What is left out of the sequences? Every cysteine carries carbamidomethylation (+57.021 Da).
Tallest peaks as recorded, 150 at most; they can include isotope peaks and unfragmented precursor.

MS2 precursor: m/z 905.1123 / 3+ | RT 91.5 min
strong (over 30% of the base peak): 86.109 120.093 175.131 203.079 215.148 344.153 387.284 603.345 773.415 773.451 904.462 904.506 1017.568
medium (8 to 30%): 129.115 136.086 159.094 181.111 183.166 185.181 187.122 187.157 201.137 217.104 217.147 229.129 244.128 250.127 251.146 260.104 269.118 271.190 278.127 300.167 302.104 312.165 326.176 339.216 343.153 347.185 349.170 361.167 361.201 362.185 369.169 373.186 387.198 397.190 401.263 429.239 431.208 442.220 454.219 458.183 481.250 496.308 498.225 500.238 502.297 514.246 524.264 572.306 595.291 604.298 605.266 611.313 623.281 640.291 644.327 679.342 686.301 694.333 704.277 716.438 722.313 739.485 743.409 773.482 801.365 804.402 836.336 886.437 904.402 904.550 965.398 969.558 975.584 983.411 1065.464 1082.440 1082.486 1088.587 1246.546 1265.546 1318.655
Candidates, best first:
1. SDGTPTYNFVVTIDDALMGITDVIR (secure)
Mods: none
Chemical formula: C119H189N29O41S
Matched intensity: 29%
Observed mass: 2712.315 Da
Assignments: [(387.284, "y3"), (502.297, "y4"), (603.345, "y5"), (716.438, "y6"), (773.451, "y7"), (1017.568, "y9"), (1088.587, "y10"), (1318.655, "y12"), (458.183, "b5"), (722.313, "b7"), (836.336, "b8"), (983.411, "b9"), (1082.486, "b10"), (704.277, "b7-18"), (965.398, "b9-18"), (1065.464, "b10-17"), (1265.546, "b12-17"), (373.186, "internal ALMG"), (429.239, "internal VTID"), (623.281, "internal PTYNF"), (129.115, "immonium R")]

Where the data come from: The peptides result from digestion with trypsin.